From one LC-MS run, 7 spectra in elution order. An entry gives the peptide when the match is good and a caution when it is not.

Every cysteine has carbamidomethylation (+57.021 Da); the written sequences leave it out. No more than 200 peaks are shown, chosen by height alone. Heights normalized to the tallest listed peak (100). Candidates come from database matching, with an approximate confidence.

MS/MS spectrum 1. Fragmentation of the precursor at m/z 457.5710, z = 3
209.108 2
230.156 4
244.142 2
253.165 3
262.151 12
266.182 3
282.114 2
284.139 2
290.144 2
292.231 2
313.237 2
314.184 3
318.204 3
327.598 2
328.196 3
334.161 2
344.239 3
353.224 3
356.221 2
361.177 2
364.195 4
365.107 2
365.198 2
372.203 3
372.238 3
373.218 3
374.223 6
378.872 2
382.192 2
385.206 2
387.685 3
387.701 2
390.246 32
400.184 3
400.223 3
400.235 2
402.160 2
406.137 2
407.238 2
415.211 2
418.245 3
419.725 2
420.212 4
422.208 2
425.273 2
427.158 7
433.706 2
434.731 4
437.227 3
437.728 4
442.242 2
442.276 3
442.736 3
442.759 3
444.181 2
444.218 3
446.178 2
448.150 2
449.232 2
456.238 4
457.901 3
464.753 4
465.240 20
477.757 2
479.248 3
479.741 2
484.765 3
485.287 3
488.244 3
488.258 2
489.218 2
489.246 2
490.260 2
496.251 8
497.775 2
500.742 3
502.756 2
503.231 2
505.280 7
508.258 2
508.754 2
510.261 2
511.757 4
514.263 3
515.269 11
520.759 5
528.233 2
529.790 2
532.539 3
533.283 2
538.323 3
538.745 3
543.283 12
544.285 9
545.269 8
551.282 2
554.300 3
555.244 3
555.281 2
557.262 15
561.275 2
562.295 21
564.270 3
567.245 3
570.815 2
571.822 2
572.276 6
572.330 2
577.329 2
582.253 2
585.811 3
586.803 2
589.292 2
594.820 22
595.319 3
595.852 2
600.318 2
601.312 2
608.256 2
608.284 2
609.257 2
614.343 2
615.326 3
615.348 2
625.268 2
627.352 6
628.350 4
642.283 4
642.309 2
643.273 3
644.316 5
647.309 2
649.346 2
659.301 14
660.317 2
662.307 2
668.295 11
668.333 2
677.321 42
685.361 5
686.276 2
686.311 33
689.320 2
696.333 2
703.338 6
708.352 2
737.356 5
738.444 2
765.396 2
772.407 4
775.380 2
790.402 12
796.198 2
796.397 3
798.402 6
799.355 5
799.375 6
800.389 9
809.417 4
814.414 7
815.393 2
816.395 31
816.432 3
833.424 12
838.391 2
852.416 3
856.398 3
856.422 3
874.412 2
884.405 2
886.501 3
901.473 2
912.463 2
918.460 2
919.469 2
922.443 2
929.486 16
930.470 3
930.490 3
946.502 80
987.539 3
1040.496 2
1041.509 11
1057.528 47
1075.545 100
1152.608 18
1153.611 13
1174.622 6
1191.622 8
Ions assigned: no ion series assigned
Leading candidate: no confident match

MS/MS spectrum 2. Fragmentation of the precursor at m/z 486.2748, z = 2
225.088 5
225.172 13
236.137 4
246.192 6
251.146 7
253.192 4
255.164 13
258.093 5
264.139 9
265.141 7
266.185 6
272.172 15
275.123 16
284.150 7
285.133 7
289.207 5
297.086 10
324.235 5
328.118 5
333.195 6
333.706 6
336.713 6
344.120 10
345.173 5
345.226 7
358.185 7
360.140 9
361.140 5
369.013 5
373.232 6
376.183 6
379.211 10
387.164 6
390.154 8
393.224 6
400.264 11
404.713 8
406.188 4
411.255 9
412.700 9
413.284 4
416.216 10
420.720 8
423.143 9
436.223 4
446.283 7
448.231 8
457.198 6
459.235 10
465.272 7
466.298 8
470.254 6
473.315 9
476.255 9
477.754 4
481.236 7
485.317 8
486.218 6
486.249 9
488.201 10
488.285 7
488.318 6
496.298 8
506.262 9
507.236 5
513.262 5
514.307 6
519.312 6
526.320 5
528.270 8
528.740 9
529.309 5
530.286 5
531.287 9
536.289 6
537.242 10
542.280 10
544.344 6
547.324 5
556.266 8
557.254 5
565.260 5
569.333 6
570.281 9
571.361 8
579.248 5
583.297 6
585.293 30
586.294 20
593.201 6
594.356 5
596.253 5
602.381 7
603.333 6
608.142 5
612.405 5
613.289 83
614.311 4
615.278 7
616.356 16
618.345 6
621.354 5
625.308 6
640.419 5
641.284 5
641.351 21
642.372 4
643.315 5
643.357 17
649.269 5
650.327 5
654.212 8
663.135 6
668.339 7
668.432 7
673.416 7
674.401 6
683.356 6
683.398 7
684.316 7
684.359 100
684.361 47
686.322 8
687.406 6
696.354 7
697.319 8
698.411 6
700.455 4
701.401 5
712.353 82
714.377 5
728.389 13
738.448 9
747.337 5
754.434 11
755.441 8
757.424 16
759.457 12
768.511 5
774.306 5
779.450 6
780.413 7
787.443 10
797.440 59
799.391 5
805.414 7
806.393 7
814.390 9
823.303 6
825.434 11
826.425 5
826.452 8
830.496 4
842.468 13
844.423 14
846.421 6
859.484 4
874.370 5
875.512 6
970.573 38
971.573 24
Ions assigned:
- b2, 360.140
- b2 iso1, 361.140
- b7-NH3++, 404.713
- b3, 457.198
- prec-NH3++, 477.754
- a4, 528.270
- b4, 556.266
- a5, 585.293
- a5 iso1, 586.294
- b5-NH3, 596.253
- y6, 612.405
- b5, 613.289
- a6, 684.359
- b6, 712.353
- y7, 768.511
- a7, 797.440
- b7, 825.434
Leading candidate: (+43.01)-CRPVGVLK
Reliability: 0.65
Runners-up: none

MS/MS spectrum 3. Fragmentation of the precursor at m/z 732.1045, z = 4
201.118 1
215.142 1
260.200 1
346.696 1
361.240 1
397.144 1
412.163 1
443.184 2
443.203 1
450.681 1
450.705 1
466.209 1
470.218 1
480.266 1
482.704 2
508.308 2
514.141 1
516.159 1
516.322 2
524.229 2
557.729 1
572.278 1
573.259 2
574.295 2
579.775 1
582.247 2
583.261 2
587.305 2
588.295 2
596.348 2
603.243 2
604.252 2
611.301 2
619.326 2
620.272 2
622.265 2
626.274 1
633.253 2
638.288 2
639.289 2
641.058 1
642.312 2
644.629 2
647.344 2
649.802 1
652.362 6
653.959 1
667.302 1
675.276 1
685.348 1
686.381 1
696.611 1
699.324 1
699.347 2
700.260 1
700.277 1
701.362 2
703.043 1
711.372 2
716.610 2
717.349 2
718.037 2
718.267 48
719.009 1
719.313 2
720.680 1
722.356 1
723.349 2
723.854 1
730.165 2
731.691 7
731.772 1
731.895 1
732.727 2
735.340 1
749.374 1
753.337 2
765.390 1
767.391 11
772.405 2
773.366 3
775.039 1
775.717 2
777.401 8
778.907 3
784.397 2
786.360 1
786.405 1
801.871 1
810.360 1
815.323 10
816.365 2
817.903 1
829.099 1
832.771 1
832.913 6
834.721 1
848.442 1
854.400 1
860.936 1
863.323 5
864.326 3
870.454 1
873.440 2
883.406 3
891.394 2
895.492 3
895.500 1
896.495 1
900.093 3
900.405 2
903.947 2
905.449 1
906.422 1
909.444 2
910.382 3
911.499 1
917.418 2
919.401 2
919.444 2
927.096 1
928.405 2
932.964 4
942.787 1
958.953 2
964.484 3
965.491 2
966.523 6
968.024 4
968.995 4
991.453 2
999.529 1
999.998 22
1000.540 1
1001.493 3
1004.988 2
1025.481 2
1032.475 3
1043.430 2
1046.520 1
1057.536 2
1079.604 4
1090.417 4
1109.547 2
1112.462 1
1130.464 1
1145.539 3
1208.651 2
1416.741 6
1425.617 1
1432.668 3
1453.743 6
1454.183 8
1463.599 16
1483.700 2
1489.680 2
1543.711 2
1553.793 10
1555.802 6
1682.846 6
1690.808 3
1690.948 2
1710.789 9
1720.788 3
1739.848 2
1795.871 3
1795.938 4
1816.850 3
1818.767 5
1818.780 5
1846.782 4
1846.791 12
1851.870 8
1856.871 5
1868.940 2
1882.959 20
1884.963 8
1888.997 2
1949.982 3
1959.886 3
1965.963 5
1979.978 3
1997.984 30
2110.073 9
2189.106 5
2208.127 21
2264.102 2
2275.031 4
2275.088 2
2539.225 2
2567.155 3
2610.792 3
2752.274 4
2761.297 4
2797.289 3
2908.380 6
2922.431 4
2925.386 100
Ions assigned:
- y2, 260.200
- y3, 361.240
- y4, 508.308
- b16+++, 573.259
- b6, 603.243
- y6, 652.362
- b18+++, 653.959
- b7-H2O, 700.260
- b7, 718.267
- y7-H2O, 749.374
- y7, 767.391
- y14++, 777.401
- b8, 815.323
- y15-H2O++, 832.913
- y8, 895.492
- y8 iso1, 896.495
- a9, 900.405
- b26+++, 927.096
- b9, 928.405
- y9, 966.523
- b10, 1043.430
- y10, 1079.604
- b11-H2O, 1112.462
- b11, 1130.464
- y11, 1208.651
- y13, 1416.741
- y14, 1553.793
- y15, 1682.846
- y16, 1795.938
- a17, 1818.780
- b17, 1846.791
- y17, 1882.959
- b18, 1959.886
- y18-H2O, 1979.978
- y18, 1997.984
- y20, 2208.127
- y23, 2539.225
- b26-H2O, 2761.297
- prec, 2925.386
Leading candidate: M(+15.99)VGT(-18.01)TDDPIDSLEHHAEIAKDGSFTIK
Reliability: 0.40
Runners-up: M(+15.99)VGTT(-18.01)DDPIDSLEHHAEIAKDGSFTIK - 0.25; M(+15.99)VGTTD(-18.01)DPIDSLEHHAEIAKDGSFTIK - 0.10; M(+15.99)VGTTDD(-18.01)PIDSLEHHAEIAKDGSFTIK - 0.10

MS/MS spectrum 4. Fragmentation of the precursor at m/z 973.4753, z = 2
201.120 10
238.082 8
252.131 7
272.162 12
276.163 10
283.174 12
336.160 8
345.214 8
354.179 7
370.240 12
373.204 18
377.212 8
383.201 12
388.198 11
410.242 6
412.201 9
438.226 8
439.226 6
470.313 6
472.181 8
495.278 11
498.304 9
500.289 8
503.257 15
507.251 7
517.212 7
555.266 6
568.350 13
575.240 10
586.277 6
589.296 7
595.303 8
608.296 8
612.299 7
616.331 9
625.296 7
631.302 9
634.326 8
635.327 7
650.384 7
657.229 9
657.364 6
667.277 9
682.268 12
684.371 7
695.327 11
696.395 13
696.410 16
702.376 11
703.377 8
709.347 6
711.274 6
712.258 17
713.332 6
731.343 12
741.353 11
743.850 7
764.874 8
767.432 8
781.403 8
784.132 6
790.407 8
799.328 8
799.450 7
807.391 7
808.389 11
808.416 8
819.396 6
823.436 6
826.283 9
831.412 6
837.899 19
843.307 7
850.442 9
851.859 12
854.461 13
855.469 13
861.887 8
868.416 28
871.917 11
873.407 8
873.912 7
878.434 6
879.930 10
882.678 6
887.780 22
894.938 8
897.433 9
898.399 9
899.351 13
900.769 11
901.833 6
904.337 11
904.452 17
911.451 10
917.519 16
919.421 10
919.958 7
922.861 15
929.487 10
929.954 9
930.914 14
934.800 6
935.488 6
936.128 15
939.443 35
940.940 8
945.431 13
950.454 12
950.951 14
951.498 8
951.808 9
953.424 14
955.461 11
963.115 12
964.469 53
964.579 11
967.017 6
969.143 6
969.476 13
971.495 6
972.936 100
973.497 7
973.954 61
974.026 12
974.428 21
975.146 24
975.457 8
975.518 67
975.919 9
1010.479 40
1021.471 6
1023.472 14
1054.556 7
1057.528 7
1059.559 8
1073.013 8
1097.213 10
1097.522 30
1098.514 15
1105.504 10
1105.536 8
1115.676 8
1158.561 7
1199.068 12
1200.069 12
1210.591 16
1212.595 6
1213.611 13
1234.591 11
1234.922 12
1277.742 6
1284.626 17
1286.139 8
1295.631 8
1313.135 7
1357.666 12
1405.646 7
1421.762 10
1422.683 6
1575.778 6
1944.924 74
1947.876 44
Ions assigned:
- b2, 201.120
- b3, 272.162
- y2, 276.163
- b4, 373.204
- y3, 377.212
- y5, 634.326
- b8-H2O, 831.412
- y15++, 837.899
- y7, 868.416
- y16++, 873.407
- y16++ iso1, 873.912
- y17++, 929.954
- y8, 939.443
- prec-H2O++, 964.469
- y9, 1010.479
- y10, 1097.522
- y11, 1210.591
- y12, 1357.666
- b14-H2O, 1422.683
Leading candidate: SLATESFISAASFQETTR
Reliability: 0.99
Runners-up: none
Formula: C84H132N22O31; Monoisotopic mass: 1944.9429 Da; Precursor mass error: -3.5 ppm; Residues whose order the peaks leave open: E5-S6, S12-F13, Q14-E15, T17-R18

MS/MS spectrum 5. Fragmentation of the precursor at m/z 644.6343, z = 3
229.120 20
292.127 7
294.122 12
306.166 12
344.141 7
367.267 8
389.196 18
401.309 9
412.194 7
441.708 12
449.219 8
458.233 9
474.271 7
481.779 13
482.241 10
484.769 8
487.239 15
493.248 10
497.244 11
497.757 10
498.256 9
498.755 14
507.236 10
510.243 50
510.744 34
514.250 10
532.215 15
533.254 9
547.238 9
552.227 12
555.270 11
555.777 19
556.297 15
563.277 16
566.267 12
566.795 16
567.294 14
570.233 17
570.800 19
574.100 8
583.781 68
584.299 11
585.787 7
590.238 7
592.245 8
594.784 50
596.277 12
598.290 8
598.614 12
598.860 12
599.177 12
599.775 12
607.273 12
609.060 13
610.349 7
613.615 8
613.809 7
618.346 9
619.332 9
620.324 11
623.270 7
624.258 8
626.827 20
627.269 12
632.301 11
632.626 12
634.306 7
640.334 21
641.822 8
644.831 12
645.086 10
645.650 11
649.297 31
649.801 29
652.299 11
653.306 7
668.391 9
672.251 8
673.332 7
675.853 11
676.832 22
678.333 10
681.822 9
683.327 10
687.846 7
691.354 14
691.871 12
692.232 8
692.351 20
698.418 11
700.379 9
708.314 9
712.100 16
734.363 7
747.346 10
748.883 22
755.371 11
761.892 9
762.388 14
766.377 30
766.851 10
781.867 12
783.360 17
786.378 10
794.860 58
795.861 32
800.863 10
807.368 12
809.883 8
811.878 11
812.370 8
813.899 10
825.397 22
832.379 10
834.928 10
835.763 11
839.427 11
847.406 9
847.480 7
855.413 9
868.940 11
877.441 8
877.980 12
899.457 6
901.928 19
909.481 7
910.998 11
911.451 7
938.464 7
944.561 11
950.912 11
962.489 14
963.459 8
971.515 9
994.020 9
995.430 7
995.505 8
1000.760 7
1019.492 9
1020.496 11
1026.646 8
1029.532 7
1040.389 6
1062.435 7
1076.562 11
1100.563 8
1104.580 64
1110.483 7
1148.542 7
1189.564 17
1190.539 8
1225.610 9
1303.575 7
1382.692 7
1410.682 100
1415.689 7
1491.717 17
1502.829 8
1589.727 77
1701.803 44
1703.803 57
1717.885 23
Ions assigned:
- y2, 292.127
- y4-H2O, 552.227
- b10-NH3++, 555.270
- y4, 570.233
- y9-H2O++, 585.787
- y9++, 594.784
- y10++, 652.299
- b12-NH3++, 673.332
- b12++, 681.822
- b13++, 755.371
- y13++, 794.860
- b14-H2O++, 811.878
- b14-NH3++, 812.370
- b15++, 877.441
- y15++, 901.928
- y7, 962.489
- b11, 1225.610
- y10, 1303.575
- b13-H2O, 1491.717
- y14, 1701.803
Leading candidate: ETLGDIDPERVHFMIC
Reliability: 0.99
Runners-up: none
Formula: C83H130N22O27S2; Monoisotopic mass: 1930.8917 Da; Precursor mass error: -5.5 ppm; Residues whose order the peaks leave open: G4-I6, P8-E9, R10-V11

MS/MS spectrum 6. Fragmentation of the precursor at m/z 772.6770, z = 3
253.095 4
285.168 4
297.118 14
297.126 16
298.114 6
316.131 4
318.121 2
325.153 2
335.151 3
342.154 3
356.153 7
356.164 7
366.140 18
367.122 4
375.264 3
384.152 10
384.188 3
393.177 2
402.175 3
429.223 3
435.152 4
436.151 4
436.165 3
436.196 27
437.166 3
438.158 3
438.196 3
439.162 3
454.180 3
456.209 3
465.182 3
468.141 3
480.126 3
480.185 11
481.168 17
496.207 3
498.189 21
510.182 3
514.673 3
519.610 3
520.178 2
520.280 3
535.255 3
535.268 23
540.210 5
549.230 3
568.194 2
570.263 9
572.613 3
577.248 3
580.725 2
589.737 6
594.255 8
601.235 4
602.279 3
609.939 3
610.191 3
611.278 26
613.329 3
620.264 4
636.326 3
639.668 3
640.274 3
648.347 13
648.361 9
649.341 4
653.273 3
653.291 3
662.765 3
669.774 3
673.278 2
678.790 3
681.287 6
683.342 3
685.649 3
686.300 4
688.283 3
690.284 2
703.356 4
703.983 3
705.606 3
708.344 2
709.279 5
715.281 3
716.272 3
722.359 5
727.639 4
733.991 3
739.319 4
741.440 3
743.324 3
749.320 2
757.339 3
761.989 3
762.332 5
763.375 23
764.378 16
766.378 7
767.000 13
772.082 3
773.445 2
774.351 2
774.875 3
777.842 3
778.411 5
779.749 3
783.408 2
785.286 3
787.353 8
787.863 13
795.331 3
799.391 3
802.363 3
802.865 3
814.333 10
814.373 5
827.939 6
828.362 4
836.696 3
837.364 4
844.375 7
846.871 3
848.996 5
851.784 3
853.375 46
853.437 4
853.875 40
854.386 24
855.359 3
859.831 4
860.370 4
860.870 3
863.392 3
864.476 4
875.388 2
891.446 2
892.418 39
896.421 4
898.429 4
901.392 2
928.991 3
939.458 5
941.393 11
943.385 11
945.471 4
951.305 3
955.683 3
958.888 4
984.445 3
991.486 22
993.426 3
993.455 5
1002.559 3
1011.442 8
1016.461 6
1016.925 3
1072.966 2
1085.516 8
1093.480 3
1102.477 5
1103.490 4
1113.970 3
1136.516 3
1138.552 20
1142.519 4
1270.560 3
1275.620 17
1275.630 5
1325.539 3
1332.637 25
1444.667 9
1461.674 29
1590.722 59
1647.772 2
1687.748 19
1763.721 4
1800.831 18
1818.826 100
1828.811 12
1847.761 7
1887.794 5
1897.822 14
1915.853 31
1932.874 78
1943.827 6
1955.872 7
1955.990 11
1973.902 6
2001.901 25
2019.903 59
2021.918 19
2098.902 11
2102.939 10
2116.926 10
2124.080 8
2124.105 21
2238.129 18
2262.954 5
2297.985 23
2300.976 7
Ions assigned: no ion series assigned
Leading candidate: not identified

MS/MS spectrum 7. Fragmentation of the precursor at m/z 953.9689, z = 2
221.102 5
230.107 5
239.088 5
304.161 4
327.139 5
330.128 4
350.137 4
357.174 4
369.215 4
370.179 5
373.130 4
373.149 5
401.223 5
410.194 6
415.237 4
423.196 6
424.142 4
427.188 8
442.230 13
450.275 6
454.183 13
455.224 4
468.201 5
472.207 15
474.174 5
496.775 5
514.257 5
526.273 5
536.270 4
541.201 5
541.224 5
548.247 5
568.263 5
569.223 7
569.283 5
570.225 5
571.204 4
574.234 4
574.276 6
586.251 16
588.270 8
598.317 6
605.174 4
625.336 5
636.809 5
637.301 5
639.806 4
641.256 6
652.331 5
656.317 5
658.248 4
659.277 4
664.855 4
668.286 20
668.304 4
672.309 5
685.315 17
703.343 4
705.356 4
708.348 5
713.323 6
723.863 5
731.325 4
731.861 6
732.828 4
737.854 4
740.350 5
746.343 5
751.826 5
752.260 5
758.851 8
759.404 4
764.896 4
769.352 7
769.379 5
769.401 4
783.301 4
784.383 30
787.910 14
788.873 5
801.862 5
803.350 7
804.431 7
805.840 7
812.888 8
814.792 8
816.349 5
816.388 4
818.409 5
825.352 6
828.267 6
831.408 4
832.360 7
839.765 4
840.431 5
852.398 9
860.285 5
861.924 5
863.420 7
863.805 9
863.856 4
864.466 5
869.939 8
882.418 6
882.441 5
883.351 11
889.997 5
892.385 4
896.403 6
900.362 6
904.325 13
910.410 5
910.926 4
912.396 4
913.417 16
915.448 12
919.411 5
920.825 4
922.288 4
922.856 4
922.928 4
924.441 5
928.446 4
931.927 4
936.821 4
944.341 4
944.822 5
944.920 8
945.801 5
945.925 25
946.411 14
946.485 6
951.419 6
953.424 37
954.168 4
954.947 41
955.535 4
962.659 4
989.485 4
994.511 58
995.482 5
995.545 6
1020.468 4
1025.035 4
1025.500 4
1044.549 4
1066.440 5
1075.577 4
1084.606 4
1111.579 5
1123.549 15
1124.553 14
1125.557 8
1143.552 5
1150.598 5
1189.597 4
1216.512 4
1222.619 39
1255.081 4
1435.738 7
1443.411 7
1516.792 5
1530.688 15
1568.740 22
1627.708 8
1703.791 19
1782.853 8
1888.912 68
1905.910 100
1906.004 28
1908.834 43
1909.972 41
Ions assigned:
- b3, 373.130
- int(NVVE), 442.230
- b4, 472.207
- b5-NH3, 569.223
- b5-NH3 iso1, 570.225
- b5, 586.251
- y6, 637.301
- y12-H2O++, 652.331
- b6-NH3, 668.286
- b6, 685.315
- y14-NH3++, 759.404
- b7, 784.383
- b8-NH3, 896.403
- b8, 913.417
- y9, 994.511
- b10, 1123.549
- b10 iso1, 1124.553
- b10 iso2, 1125.557
- y11, 1222.619
- y13, 1435.738
- y14-H2O, 1516.792
Leading candidate: QEDVNVVEPLFSNFGGR
Reliability: 0.85
Runners-up: none
Formula: C84H127N23O28; Monoisotopic mass: 1905.9221 Da; Precursor mass error: +0.6 ppm; Residues whose order the peaks leave open: Q1-D3, P9-L10, S12-R17

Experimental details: The study covers Saccharomyces cerevisiae and Escherichia coli str. K-12 substr. W3110. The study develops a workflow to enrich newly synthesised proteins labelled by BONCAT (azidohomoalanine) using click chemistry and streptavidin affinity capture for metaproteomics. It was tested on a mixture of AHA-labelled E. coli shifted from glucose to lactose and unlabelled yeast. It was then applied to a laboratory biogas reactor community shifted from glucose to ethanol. Experimental condition: extract: newly synthesised protein eluate (amino acid-blocked streptavidin beads). Proteolysis was carried out with trypsin. Which instrument? Bruker Daltonics timsTOF series.